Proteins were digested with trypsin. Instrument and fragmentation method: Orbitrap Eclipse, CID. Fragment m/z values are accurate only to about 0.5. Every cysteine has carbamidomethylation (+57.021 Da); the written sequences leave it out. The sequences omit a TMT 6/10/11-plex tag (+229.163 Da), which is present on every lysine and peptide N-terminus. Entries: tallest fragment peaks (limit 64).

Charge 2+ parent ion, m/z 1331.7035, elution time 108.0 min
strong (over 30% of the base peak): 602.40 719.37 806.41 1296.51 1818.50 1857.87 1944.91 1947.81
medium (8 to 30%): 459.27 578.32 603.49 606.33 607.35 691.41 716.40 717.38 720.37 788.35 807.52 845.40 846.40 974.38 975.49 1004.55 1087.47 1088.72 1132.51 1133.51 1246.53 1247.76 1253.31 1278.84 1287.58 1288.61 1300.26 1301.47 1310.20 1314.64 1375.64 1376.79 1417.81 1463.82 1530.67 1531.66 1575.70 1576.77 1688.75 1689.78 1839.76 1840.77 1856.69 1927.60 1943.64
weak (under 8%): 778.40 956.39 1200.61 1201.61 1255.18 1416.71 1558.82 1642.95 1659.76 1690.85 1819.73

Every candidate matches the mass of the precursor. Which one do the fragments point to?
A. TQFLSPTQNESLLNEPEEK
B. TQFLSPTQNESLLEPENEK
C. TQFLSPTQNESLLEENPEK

Answer: C

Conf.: 0.99
Peak annotations: b2 459.27 | a3 578.32 | y3 602.40 | y3 13C 603.49 | b3 606.33 | b3 13C 607.35 | a4 691.41 | y4 716.40 | y4 13C 717.38 | b4 719.37 | b4 13C 720.37 | a5 778.40 | b5-H2O 788.35 | b5 806.41 | b5 13C 807.52 | y5 845.40 | y5 13C 846.40 | y6-H2O 956.39 | y6 974.38 | y6 13C 975.49 | b7 1004.55 | y7 1087.47 | b8 1132.51 | y8 1200.61 | b9 1246.53 | y9 1287.58 | b10 1375.64 | y10 1416.71 | y11 1530.67 | b12-NH3 1558.82 | b12 1575.70 | b13 1688.75 | y14 1856.69